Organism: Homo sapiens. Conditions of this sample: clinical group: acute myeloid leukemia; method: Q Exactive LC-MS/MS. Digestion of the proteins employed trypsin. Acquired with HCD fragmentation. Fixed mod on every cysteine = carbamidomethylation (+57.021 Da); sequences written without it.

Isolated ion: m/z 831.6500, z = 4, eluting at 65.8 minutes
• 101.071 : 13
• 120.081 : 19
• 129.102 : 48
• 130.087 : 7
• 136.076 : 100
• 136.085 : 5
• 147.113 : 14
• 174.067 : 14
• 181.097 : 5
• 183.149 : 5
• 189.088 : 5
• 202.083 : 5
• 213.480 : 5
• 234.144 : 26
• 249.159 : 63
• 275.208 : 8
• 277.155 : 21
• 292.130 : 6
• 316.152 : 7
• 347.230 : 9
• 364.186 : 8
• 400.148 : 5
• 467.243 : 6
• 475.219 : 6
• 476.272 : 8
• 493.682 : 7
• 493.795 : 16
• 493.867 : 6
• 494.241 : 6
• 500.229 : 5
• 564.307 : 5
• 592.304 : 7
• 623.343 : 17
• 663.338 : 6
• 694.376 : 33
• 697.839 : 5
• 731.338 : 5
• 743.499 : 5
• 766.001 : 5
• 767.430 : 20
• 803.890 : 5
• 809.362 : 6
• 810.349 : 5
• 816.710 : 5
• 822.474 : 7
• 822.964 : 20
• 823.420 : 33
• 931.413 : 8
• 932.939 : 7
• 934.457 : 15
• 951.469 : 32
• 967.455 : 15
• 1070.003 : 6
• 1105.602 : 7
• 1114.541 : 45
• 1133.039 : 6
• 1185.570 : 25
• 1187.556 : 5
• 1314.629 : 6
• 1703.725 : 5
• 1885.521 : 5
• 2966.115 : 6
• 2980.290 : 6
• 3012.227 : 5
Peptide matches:
1) YLSEVASGDNKQTTVSNSQQAYQEAFEISK via the M+1 peak (0.60)
2) YLSEVASGDNKQTTVSNSQQ[Deamidated]AYQEAFEISK (0.10)
3) YLSEVASGDN[Deamidated]KQTTVSNSQQAYQEAFEISK (0.05)
Observed mass: 3322.571 Da (M+1 peak)
Labelled peaks for the first candidate:
* 136.08 = imm Y
* 249.16 = a2
* 129.10 = y1-H2O
* 1114.54 = y9
* 823.42 = y7
* 694.38 = y6
* 951.47 = y8
* 234.14 = y2
* 1185.57 = y10
* 277.16 = b2
* 120.08 = imm F
* 623.34 = y5
* 934.46 = y8-NH3
* 147.11 = y1
* 101.07 = imm Q
* 347.23 = y3
* 364.19 = b3
* 476.27 = y4
* 316.15 = int SEV
* 932.94 = b18-NH3++
* 130.09 = y1-NH3
* 592.30 = b5
* 292.13 = int YQ
* 663.34 = b6
* 475.22 = b4-H2O
* 467.24 = y8-H2O++
* 202.08 = int SN
* 564.31 = a5